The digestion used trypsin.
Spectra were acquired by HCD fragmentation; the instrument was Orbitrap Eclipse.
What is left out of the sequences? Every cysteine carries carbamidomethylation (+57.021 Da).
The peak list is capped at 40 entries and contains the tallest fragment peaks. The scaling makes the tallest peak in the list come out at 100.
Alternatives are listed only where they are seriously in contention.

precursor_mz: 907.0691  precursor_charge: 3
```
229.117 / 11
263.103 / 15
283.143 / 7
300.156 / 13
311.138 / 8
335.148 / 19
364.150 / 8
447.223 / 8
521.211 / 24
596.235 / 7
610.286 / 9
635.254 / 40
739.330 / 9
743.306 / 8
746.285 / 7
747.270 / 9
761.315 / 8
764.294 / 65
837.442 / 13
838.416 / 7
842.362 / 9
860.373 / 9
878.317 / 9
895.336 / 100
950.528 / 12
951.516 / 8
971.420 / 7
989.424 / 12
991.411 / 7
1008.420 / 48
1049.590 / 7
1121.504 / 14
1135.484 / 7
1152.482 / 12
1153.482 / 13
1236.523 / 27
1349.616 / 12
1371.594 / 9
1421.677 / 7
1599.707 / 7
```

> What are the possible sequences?
FDTSYFVEYFALDLLMENGECR (0.99)

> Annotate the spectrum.
- y(7), 895.336
- y(6), 764.294
- y(8), 1008.420
- y(5), 635.254
- y(10), 1236.523
- y(4), 521.211
- y(2), 335.148
- b(2), 263.103
- y(9), 1121.504
- b(9) isotope, 1153.482
- ALD internal, 300.156
- b(8), 989.424
- y(11), 1349.616
- b(9), 1152.482
- VE internal, 229.117
- y(7)-NH3, 878.317
- b(7), 860.373
- b(7)-H2O, 842.362
- y(6)-NH3, 747.270
- FALD internal, 447.223
- b(6)-H2O, 743.306
- b(6), 761.315
- b(3), 364.150
- YF internal, 311.138
- y(6)-H2O, 746.285
- b(8)-H2O, 971.420
- b(5)-H2O, 596.235
- YF-CO internal, 283.143

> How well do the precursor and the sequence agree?
Calculated m/z: 907.0733; error: -4.7 ppm.